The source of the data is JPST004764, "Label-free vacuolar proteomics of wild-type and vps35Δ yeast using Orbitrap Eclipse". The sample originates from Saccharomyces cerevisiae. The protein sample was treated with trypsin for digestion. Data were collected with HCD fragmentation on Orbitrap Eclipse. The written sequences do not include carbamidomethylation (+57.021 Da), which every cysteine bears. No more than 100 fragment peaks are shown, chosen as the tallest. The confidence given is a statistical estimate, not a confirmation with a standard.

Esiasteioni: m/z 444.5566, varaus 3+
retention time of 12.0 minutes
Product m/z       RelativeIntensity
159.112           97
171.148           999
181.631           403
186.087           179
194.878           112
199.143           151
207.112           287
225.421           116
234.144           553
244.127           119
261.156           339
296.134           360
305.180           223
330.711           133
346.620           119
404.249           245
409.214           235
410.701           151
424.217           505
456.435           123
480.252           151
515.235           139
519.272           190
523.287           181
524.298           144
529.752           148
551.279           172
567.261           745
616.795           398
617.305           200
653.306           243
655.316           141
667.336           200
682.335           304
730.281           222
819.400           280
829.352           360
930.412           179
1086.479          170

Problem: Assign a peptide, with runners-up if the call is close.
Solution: VVGQEHYDVASK, confident

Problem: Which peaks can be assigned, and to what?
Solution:
a2	171.148
int(GQ)	186.087
b2	199.143
y2	234.144
y3	305.180
y4	404.249
y5	519.272
y9-H2O^2	529.752
y10^2	567.261
y11^2	616.795
y6	682.335
y7	819.400

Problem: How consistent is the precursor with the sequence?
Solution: The error is -2.8 ppm, given a calculated m/z of 444.5579.

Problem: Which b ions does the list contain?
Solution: b2.

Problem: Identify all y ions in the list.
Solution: y2, y3, y4, y5, y6, y7, y10 and y11.

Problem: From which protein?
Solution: ATP synthase subunit beta, mitochondrial (ATP2, P00830), residues 395 to 406.